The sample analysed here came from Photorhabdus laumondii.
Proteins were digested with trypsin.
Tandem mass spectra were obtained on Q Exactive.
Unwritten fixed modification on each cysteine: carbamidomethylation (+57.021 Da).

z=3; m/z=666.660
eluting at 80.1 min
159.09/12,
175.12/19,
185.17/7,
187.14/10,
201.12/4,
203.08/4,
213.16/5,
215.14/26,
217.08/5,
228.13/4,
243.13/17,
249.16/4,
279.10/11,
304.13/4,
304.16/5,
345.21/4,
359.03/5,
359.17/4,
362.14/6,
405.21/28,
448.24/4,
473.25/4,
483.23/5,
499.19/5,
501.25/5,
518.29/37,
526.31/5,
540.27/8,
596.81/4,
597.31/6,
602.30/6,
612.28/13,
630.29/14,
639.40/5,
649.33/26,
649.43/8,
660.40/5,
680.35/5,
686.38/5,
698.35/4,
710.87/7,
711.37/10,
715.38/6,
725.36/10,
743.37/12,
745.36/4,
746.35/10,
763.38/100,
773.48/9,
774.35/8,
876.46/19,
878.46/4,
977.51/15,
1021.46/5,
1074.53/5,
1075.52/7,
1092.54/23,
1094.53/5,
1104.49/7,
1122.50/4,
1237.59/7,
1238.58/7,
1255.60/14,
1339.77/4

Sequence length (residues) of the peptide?
A total of 17 residues.

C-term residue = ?
The residue is arginine (R).

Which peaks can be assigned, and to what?
y1 +R 175.12
y2 +E 304.16
y3 +T 405.21
y4 +L 518.29
y5 +M 649.33
y6 +N 763.38
y7 +I 876.46
y8 +T 977.51
y9 +D 1092.54
y10 +Y 1255.60
b2 +LE 243.13
b6 630.29
b7 +L 743.37
b9 +YD 1021.46
b10 +T 1122.50
y6-H2O 745.36
y6-NH3 746.35
y9-H2O 1074.53
y9-NH3 1075.52
y10-H2O 1237.59
y10-NH3 1238.58
b6-H2O 612.28
b7-H2O 725.36
a2 215.14
a6 602.30
a7 715.38
a10 1094.53
DT internal 217.08
IN internal 228.13
YD internal 279.10
INM internal 359.17
imm W 159.09

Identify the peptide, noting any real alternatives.
* LEGGSWLYDTINMLTER: confident, 99%

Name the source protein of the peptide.
3-methyl-2-oxobutanoate hydroxymethyltransferase (panB, Q7N869), residues 113 to 129.

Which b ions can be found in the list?
b2, b6, b7, b9 and b10.